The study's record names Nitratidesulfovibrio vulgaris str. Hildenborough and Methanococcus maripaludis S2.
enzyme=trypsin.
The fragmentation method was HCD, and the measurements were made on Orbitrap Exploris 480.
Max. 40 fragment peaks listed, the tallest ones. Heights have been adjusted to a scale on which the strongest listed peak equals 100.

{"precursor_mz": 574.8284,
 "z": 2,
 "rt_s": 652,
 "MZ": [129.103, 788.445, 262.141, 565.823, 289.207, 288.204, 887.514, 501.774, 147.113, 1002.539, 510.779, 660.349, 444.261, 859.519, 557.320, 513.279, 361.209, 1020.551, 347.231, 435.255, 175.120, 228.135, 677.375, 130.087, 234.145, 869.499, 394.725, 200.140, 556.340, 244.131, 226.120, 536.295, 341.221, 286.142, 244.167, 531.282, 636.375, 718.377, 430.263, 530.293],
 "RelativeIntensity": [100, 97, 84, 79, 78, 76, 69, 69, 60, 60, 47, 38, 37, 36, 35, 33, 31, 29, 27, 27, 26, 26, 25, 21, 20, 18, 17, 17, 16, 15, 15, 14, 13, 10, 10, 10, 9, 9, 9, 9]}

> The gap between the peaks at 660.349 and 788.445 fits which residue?
A residue mass of 128.095, that of lysine (K), matches the observed gap of 128.096.

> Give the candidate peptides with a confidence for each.
AGRVEFKVDK (prob. 99%)

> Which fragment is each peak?
- y1-H2O, 129.103
- y1-NH3, 130.087
- y1, 147.113
- y2-H2O, 244.131
- y2, 262.141
- y3, 361.209
- b7(2+), 394.725
- b8-H2O(2+), 435.255
- b8(2+), 444.261
- b9(2+), 501.774
- b5, 513.279
- prec-H2O(2+), 565.823
- y5, 636.375
- b6, 660.349
- b7, 788.445
- a8, 859.519
- b8-H2O, 869.499
- b8, 887.514
- b9, 1002.539

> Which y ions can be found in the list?
y1, y2, y3 and y5.

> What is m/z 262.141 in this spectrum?
The signal at m/z 262.141 is annotated y2: the last 2 residues (DK), charge 1+.

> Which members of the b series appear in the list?
b5, b6, b7, b8 and b9.

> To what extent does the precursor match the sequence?
The calculated m/z is 574.8248, so the error is +6.3 ppm.